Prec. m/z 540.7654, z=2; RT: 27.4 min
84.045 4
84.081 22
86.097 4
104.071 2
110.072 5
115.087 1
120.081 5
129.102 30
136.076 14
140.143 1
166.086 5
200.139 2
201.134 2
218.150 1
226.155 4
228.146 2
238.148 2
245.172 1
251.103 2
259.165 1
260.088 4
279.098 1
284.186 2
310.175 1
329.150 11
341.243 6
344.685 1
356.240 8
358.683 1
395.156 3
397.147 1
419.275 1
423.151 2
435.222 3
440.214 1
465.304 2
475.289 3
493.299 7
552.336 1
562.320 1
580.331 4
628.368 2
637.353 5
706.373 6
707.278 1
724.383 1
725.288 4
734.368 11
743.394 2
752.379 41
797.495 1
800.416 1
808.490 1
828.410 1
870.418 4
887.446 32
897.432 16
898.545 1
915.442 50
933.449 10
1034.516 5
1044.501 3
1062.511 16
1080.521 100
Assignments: precursor = 1080.521; b8 = 915.442; b7 = 752.379; a8 = 887.446; K-NH3 immonium = 84.081; b8-H2O = 897.432; Y immonium = 136.076; b7-H2O = 734.368; y2 = 329.150; b3 = 356.240; b4 = 493.299; y1 = 166.086; b6 = 637.353; F immonium = 120.081; H immonium = 110.072; SGD internal = 260.088; y6 = 725.288; b5 = 580.331; b4-H2O = 475.289; DY-CO internal = 251.103; AK internal = 200.139; a4 = 465.304; b4-H2O++ = 238.148; SGDY internal = 423.151; b2 = 228.146; b5-H2O = 562.320; b6-H2O++ = 310.175; HSGD internal = 397.147; a5 = 552.336; y6-H2O = 707.278; a7 = 724.383; DY internal = 279.098
Top hit: RAKHSGDYF
Estimated probability: 99%
Modifications: none
Error: +1.3 ppm
Bond coverage: 7 of 8
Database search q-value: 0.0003
Protein's organism: Homo sapiens
Stretches of unproven order: R1-A2

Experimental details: Organisms in this study: Homo sapiens and Human immunodeficiency virus 1. HLA class I-peptide complexes immunoprecipitated with W6/32 from infected cells, acid-eluted, RP-HPLC pre-fractionated into odd/even pools; nanoLC C18 60 min gradient, Q Exactive HF-X DDA, HCD. Experimental condition: strain: CD4.221-C*12:02; material: B lymphoblastoid cells; treatment: HIV-1 NL4-3 PolV472A infection; genotype: virus Pol V472A mutant; time: 3 days post infection; extract: HLA class I peptides (W6/32 immunoprecipitation); fraction: even fraction pool. No protease was used to prepare these peptides.